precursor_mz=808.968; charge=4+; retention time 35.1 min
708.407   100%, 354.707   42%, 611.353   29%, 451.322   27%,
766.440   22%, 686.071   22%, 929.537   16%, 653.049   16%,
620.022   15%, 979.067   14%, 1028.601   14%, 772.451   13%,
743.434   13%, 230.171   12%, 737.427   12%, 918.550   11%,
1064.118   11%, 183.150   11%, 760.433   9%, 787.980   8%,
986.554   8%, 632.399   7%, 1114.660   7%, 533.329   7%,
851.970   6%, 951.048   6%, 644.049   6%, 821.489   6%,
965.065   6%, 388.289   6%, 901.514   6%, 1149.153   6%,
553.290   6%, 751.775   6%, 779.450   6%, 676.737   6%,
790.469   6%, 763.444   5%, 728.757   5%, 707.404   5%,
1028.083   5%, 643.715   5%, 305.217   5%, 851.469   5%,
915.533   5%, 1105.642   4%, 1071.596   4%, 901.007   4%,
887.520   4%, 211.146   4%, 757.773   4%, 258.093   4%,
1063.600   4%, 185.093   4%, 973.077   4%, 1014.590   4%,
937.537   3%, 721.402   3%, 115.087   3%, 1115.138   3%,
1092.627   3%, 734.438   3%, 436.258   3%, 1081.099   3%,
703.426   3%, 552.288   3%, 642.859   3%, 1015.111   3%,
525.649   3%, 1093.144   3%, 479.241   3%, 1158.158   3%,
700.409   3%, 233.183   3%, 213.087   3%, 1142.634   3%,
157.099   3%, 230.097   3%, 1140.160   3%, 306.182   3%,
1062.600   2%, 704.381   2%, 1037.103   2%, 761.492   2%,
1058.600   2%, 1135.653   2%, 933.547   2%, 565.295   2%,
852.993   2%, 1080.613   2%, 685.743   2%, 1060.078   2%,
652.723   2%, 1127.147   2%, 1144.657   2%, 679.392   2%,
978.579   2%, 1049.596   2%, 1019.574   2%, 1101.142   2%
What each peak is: 157.099 -> SP-CO internal; 183.150 -> PL-CO internal; 185.093 -> SP internal; 211.146 -> PL internal; 230.097 -> PC(cam)-CO internal; 258.093 -> PC(cam) internal; 305.217 -> tag ion; 306.182 -> y2^2+; 354.707 -> y3^2+; 436.258 -> b1; 451.322 -> y1; 525.649 -> b9^3+; 565.295 -> b2; 611.353 -> y2; 620.022 -> b12^3+; 653.049 -> b13^3+; 679.392 -> y10-H2O^2+; 686.071 -> b14^3+; 704.381 -> b3-NH3; 708.407 -> y3; 721.402 -> b3; 743.434 -> b16^3+; 772.451 -> b17^3+; 779.450 -> b9-NH3^2+; 787.980 -> b9^2+; 821.489 -> y4; 901.514 -> y5-NH3; 918.550 -> y5; 929.537 -> b12^2+; 979.067 -> b13^2+; 1028.601 -> b14^2+; 1037.103 -> y14-H2O^2+; 1064.118 -> b15^2+; 1105.642 -> b16-H2O^2+; 1114.660 -> b16^2+; 1142.634 -> b8; 1149.153 -> b17-H2O^2+; 1158.158 -> b17^2+
Peptide matches:
1. (tmtpro)-MERPGPGIK(tmtpro)PGEVVATSPLPC(cam)K(tmtpro) | secure
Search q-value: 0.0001; From protein: Inositol-3-phosphate synthase 1 (Isyna1, Q9JHU9); Protein positions: 508-529; Species: Mus musculus; Neutral mass: 3231.843 Da

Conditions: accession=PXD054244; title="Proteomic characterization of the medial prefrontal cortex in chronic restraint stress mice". Derived from Mus musculus. Experimental condition: material: medial prefrontal cortex. Peptides were generated by digestion with trypsin. Measured on Orbitrap Fusion Lumos.